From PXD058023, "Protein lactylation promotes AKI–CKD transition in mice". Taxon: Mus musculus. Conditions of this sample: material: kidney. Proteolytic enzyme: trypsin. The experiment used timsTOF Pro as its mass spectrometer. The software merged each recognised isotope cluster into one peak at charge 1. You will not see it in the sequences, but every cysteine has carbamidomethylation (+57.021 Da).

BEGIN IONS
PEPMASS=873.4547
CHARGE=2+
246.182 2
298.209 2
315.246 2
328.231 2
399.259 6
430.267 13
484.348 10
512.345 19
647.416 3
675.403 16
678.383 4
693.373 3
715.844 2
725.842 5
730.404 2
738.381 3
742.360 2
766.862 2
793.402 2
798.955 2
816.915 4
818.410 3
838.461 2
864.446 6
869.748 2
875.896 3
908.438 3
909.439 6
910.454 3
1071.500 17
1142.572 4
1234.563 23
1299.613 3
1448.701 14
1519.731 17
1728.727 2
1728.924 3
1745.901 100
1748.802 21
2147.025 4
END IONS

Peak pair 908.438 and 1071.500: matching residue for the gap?
The gap amounts to 163.062; the matching residue is tyrosine (Y) at residue mass 163.063.

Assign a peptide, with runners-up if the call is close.
  LLAK[hydroxyisobutyryl]YYDDTFPSVK [high]

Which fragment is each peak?
y(2)	246.182
b(3)	298.209
LAK[hydroxyisobutyryl] internal	399.259
y(4)	430.267
a(4)	484.348
b(4)	512.345
a(5)	647.416
b(5)	675.403
y(6)	678.383
y(11)-18^2+	715.844
b(12)-17^2+	742.360
y(7)	793.402
y(13)^2+	816.915
b(6)	838.461
prec-18^2+	864.446
y(8)	908.438
y(9)	1071.500
y(10)	1234.563
b(10)-17	1299.613
y(11)	1448.701
y(12)	1519.731
prec	1745.901

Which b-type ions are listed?
b3, b4, b5 and b6.

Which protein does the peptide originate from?
Coatomer subunit zeta-2 (Copz2, Q9JHH9), residues 54 to 67.

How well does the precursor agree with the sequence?
The error is +1.4 ppm relative to the theoretical m/z of 873.4535.

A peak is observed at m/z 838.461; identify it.
At m/z 838.461: b(6), corresponding to the first 6 residues (LLAKYY), charge 1+.